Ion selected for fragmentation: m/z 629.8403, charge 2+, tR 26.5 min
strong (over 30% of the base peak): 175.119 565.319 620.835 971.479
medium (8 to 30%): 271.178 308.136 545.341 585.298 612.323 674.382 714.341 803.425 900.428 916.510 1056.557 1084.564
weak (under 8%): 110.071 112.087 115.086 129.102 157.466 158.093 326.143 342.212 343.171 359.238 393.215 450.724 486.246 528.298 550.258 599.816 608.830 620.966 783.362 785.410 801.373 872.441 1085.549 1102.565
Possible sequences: {"EGRLEESVALR": "99%"}
Error: -1.3 ppm
Explained intensity: 83%
Bonds covered: 9 of 10
Neutral mass: 1257.666 Da
Order not fixed by the main ion series: G2-R3
Annotation: {"y1+": 175.119, "y3+": 359.238, "y5+": 545.341, "y6+": 674.382, "y7+": 803.425, "y8+": 916.510, "y10++": 565.319, "b3+": 343.171, "b5+": 585.298, "b6+": 714.341, "b7+": 801.373, "b8++": 450.724, "b9+": 971.479, "b9++": 486.246, "b10+": 1084.564, "y1-NH3+": 158.093, "y2-NH3+": 271.178, "y3-NH3+": 342.212, "y7-H2O+": 785.410, "y7-H2O++": 393.215, "y9-NH3++": 528.298, "b3-NH3+": 326.143, "b7-H2O+": 783.362, "parent-H2O++": 620.835, "Imm-R-NH3": 112.087}

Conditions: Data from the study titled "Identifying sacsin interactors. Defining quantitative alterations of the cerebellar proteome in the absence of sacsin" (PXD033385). Organisms in this study: Homo sapiens and Mus musculus. Experimental condition: strain: C57BL/6; material: cerebellum; genotype: wild type; extract: whole tissue lysate (8 M urea); method: Orbitrap Exploris 480. Protein digestion was performed with trypsin. Fragmentation was carried out by HCD.